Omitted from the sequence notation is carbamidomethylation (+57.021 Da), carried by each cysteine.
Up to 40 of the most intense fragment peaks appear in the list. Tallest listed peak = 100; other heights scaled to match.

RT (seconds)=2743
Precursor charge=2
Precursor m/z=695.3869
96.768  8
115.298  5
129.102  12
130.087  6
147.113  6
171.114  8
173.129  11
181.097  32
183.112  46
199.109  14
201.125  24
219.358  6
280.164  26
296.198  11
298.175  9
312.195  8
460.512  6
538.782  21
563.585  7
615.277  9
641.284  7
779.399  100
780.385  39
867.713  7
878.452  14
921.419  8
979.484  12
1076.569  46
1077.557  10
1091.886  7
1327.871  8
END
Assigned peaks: 129.102 [y_1-H2O], 130.087 [y_1-NH3], 147.113 [y_1], 171.114 [PT-CO internal], 173.129 [a_2], 181.097 [PT-H2O internal], 183.112 [b_2-H2O], 199.109 [PT internal], 201.125 [b_2], 280.164 [PTV-H2O internal], 296.198 [b_3-H2O], 298.175 [PTV internal], 312.195 [TLP internal], 538.782 [y_10++], 779.399 [y_7], 878.452 [y_8], 1076.569 [y_10]
Likeliest peptide: VTLPTVPGDYTVK
Certainty: 0.90
Could also be: none in contention
Modified residues: none | Backbone bonds with an ion: 5 of 12 | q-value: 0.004 | Neutral mass: 1388.759 Da | Order not shown by the fragments: V1-T2, P4-T5, P7-V12

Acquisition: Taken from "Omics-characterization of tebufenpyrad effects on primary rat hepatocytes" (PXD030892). The sample derives from Rattus norvegicus. The study examines how the pesticide and mitochondrial complex I inhibitor tebufenpyrad affects liver cells using proteomics. Primary rat hepatocytes were exposed for 24 hours to tebufenpyrad or a DMSO solvent control in triplicate, and both cell lysates and culture media (secretome) were analysed. The sample: treatment: vehicle (DMSO); dose: 0 µM (1% DMSO); time: 24 h. Protease: trypsin. Data acquired on Q Exactive.